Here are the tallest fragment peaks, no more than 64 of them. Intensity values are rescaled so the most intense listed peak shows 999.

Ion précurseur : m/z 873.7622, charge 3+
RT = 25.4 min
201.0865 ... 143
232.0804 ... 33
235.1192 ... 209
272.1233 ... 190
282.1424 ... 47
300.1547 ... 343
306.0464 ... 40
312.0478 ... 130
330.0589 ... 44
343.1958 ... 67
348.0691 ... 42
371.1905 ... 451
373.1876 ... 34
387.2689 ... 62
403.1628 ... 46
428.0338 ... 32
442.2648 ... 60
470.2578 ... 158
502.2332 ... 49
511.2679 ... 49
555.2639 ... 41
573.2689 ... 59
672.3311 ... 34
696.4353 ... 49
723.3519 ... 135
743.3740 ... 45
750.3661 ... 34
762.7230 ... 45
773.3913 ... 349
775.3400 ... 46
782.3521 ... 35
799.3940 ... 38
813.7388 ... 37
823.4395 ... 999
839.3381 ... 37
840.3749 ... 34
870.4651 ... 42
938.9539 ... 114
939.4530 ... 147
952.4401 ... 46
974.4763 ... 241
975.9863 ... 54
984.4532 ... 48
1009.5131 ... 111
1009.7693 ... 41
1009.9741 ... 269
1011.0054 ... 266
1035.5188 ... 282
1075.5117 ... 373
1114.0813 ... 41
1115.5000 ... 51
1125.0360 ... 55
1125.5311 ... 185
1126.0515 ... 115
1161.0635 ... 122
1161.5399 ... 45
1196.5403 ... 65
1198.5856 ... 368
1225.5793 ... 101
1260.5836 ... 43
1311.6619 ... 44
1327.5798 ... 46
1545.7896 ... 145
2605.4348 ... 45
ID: VAEAVMAAMAEPHIYPDPHSDVLR
Assignment confidence: 99%
Other contenders: none
Molecular formula: C115H179N31O35S2 | Calculated monoisotopic mass: 2618.2621 Da | Precursor mass error: +1.0 ppm | Backbone bonds with an ion: 13 of 23 | Protein match: Histidinol-phosphate aminotransferase 2 (hisC2, Q9A5B6) | Location: 66-89 | Stretches of unproven order: A2-E3, M9-E11, P12-H13, P16-D17, P18-D21, V22-R24
Labelled peaks:
201.0865 ... 143 "int(AE)"
232.0804 ... 33 "n/a"
235.1192 ... 209 "int(PH)"
272.1233 ... 190 "int(AEA)"
282.1424 ... 47 "b3-H2O"
300.1547 ... 343 "b3"
306.0464 ... 40 "n/a"
312.0478 ... 130 "n/a"
330.0589 ... 44 "n/a"
343.1958 ... 67 "a4"
348.0691 ... 42 "n/a"
371.1905 ... 451 "b4"
373.1876 ... 34 "int(AVMA)"
387.2689 ... 62 "y3"
403.1628 ... 46 "int(AMAE)"
428.0338 ... 32 "n/a"
442.2648 ... 60 "a5"
470.2578 ... 158 "b5"
502.2332 ... 49 "n/a"
511.2679 ... 49 "int(PHIY)"
555.2639 ... 41 "n/a"
573.2689 ... 59 "n/a"
672.3311 ... 34 "b7"
696.4353 ... 49 "n/a"
723.3519 ... 135 "n/a"
743.3740 ... 45 "b8"
750.3661 ... 34 "n/a"
762.7230 ... 45 "n/a"
773.3913 ... 349 "y13++"
775.3400 ... 46 "n/a"
782.3521 ... 35 "n/a"
799.3940 ... 38 "n/a"
813.7388 ... 37 "n/a"
823.4395 ... 999 "y7"
839.3381 ... 37 "n/a"
840.3749 ... 34 "n/a"
870.4651 ... 42 "n/a"
938.9539 ... 114 "y16++"
939.4530 ... 147 "y16++ iso1"
952.4401 ... 46 "n/a"
974.4763 ... 241 "y17++"
975.9863 ... 54 "n/a"
984.4532 ... 48 "n/a"
1009.5131 ... 111 "n/a"
1009.7693 ... 41 "n/a"
1009.9741 ... 269 "y18++"
1011.0054 ... 266 "n/a"
1035.5188 ... 282 "y9"
1075.5117 ... 373 "y19++"
1114.0813 ... 41 "n/a"
1115.5000 ... 51 "n/a"
1125.0360 ... 55 "y20++"
1125.5311 ... 185 "n/a"
1126.0515 ... 115 "n/a"
1161.0635 ... 122 "n/a"
1161.5399 ... 45 "n/a"
1196.5403 ... 65 "n/a"
1198.5856 ... 368 "y10"
1225.5793 ... 101 "n/a"
1260.5836 ... 43 "y23++"
1311.6619 ... 44 "y11"
1327.5798 ... 46 "n/a"
1545.7896 ... 145 "y13"
2605.4348 ... 45 "n/a"

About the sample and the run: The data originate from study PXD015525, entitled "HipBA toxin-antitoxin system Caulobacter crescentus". The sample analysed here came from Caulobacter vibrioides NA1000. Experimental condition: strain: NA1000; material: cells; genotype: wild type; time: exponential phase; medium: PYE; extract: SCX fraction, IMAC phosphopeptide enrichment. The enzyme used for digestion was trypsin. Spectra were recorded on Q Exactive using HCD fragmentation.